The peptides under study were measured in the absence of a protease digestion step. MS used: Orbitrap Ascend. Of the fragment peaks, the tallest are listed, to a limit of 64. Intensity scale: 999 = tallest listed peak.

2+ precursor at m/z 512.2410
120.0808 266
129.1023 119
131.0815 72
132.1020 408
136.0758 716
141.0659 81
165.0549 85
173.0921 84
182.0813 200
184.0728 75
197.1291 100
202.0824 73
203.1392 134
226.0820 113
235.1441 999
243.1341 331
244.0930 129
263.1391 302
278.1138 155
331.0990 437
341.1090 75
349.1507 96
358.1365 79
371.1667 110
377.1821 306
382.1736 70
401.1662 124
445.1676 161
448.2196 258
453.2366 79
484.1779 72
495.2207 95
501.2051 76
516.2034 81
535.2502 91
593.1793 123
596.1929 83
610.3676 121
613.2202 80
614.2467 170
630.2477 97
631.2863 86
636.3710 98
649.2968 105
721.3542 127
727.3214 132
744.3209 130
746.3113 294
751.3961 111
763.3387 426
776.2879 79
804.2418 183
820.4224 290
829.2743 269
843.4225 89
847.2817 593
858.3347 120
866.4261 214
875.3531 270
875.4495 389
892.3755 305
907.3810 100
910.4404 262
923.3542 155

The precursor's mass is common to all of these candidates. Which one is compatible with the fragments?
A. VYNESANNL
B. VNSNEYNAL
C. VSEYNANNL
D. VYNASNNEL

Option: D; peptide: VYNASNNEL. Number of matched b and y ions: 4 for A, 3 for B, 2 for C and 8 for D.

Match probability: 99%
Annotation: 132.1020 -> y1 +L, 263.1391 -> b2 +VY, 377.1821 -> b3 +N, 448.2196 -> b4 +A, 535.2502 -> b5 +S, 649.2968 -> b6 +N, 763.3387 -> b7 +N, 892.3755 -> b8 +E, 243.1341 -> y2-18, 744.3209 -> y7-17, 907.3810 -> y8-17, 631.2863 -> b6-18, 746.3113 -> b7-17, 875.3531 -> b8-17, 235.1441 -> a2, 184.0728 -> int SN-18, 202.0824 -> int SN, 226.0820 -> int NE-18, 244.0930 -> int NE, 278.1138 -> int YN, 349.1507 -> int YNA, 358.1365 -> int NNE, 445.1676 -> int SNNE, 136.0758 -> imm(Y)